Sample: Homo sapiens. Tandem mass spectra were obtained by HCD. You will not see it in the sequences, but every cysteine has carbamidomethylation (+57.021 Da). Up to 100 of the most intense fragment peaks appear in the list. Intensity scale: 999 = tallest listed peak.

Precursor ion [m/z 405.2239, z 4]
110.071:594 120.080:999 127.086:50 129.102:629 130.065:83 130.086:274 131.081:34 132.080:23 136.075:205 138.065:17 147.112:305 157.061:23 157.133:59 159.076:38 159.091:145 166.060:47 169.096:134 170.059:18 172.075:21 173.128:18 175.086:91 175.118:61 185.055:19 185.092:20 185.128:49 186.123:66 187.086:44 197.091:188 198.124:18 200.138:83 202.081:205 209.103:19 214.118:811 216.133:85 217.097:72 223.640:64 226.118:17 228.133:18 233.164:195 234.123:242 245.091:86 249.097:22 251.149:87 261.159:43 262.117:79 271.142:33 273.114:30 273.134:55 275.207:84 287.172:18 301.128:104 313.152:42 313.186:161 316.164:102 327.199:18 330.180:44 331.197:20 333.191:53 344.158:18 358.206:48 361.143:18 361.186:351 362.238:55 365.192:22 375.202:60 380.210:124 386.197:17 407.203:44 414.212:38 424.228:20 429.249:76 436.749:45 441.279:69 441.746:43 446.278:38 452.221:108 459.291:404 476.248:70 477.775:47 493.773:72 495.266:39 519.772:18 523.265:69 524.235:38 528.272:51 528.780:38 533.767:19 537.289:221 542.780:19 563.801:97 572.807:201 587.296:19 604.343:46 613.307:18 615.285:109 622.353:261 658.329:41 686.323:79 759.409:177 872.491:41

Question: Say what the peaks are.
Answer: y1+ at 147.112, y2+ at 275.207, y3+ at 362.238, y4+ at 459.291, y5+ at 622.353, y6+ at 759.409, y6++ at 380.210, y7+ at 872.491, y7++ at 436.749, y8++ at 493.773, y9++ at 537.289, y10++ at 572.807, b2+ at 214.118, b3+ at 361.186, y1-H2O+ at 129.102, y1-NH3+ at 130.086, y4-H2O+ at 441.279, y5-H2O+ at 604.343, y9-NH3++ at 528.780, y10-H2O++ at 563.801, b2-NH3+ at 197.091, b3-NH3+ at 344.158, a2+ at 186.123, a3+ at 333.191, internal AS-CO at 131.081, internal LA-CO at 157.133, internal AS at 159.076, internal PS at 185.092, internal LA at 185.128, internal SK-H2O at 198.124, internal NI-CO at 200.138, internal SN at 202.081, internal SK at 216.133, internal NI at 228.133, internal FL-CO at 233.164, internal NF-CO at 234.123, internal IH at 251.149, internal FL at 261.159, internal NF at 262.117, internal HY-CO at 273.134, internal HY at 301.128, internal PSK at 313.186, internal NIH at 365.192, internal NFL at 375.202, internal IHY at 414.212, internal SNIH at 452.221, internal YPSK at 476.248, imm H at 110.071, imm F at 120.080, imm Y at 136.075

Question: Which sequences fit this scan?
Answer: VNFLASNIHYPSKK - 0.99

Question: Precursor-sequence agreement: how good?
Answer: theoretical_mz=405.2241; error=-0.6 ppm.

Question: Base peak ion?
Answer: m/z 120.080 is assigned as imm F, that is, the immonium ion of phenylalanine.

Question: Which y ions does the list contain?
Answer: y1, y2, y3, y4, y5, y6, y7, y8, y9 and y10.